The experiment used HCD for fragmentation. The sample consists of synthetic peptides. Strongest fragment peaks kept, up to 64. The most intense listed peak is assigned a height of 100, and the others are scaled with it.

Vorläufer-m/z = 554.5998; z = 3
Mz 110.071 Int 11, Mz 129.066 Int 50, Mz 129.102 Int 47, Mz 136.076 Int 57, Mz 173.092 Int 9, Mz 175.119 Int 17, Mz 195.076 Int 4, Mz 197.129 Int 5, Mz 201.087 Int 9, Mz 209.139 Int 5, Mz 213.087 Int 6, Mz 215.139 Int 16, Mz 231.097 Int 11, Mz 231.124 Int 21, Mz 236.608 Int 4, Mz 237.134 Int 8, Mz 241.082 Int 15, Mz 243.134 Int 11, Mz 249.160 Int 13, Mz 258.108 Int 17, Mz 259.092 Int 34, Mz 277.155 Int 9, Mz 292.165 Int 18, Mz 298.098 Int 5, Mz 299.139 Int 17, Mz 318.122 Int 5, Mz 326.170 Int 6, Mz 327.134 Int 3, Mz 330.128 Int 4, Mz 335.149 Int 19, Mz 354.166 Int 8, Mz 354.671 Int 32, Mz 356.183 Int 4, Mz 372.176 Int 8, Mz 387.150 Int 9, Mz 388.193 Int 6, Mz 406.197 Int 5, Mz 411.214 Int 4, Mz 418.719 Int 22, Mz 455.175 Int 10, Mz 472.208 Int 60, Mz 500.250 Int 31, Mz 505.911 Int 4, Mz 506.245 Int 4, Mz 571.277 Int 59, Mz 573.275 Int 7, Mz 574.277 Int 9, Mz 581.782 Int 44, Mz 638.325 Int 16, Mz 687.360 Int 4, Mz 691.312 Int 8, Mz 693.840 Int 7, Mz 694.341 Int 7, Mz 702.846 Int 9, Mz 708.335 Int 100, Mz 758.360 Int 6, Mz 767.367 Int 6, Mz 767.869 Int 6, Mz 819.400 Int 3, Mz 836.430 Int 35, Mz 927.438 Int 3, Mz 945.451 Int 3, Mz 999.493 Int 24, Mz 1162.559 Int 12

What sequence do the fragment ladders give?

The precursor appears at m/z 554.5998 with charge 3+; its neutral mass is 1660.778 Da.

We read the y series from the C-terminus, starting from water plus a proton (19.018):
y1 175.119: +156.101 = R
y2 335.149: +160.030 = C(+57.02)
y3 472.208: +137.059 = H
y4 571.277: +99.069 = V
y5 708.335: +137.058 = H
y6 836.430: +128.095 = K
y7 999.493: +163.063 = Y
y8 1162.559: +163.066 = Y
Intact peptide (MH+) less the final y ion: 499.23 = a stretch that the mass alone does not identify

The b series goes from the N-terminus, and its starting value is a proton (1.007):
b 129.066: +128.059 = tentatively Q, or A + G, order unknown
b 258.108: +129.042 = E
b 387.150: +129.042 = E

From b 387.150, y 1162.559 and the neutral mass: 113.08 = L/I

Partial sequence: [gap 128.059]EELYYKHVHC[Carbamidomethyl]R. L stands for leucine or isoleucine, which have the same mass.

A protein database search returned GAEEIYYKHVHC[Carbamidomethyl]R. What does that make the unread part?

GA accounts for the 128.059 gap (calc. 128.059).
Total: 1660.778 Da calculated, 1660.778 Da from the precursor.

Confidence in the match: confident
Labelled peaks:
708.335 y5
472.208 y3
571.277 y4
136.076 immonium Y
129.066 b2
581.782 y8(2+)
836.430 y6
259.092 internal EE
354.671 y5(2+)
500.250 y7(2+)
999.493 y7
418.719 y6(2+)
335.149 y2
292.165 internal YK
258.108 b3
299.139 internal YY-CO
175.119 y1
638.325 y9(2+)
215.139 internal EI-CO
241.082 internal EE-H2O
249.160 internal IY-CO
1162.559 y8
231.097 internal EE-CO
243.134 internal EI
110.071 immonium H
277.155 internal IY
702.846 y10(2+)
173.092 internal AE-CO
201.087 internal AE
387.150 b4
354.166 internal EEI-H2O
372.176 internal EEI
691.312 y5-NH3
237.134 internal HV
694.341 y10-H2O(2+) iso1
693.840 y10-H2O(2+)
573.275 y8-NH3(2+)
767.869 y11(2+) iso1
767.367 y11(2+)
758.360 y11-H2O(2+)
318.122 y2-NH3
209.139 internal HV-CO
298.098 internal HC[Carbamidomethyl]
406.197 internal EIY
236.608 y3(2+)
330.128 internal AEE
819.400 y6-NH3
327.134 internal YY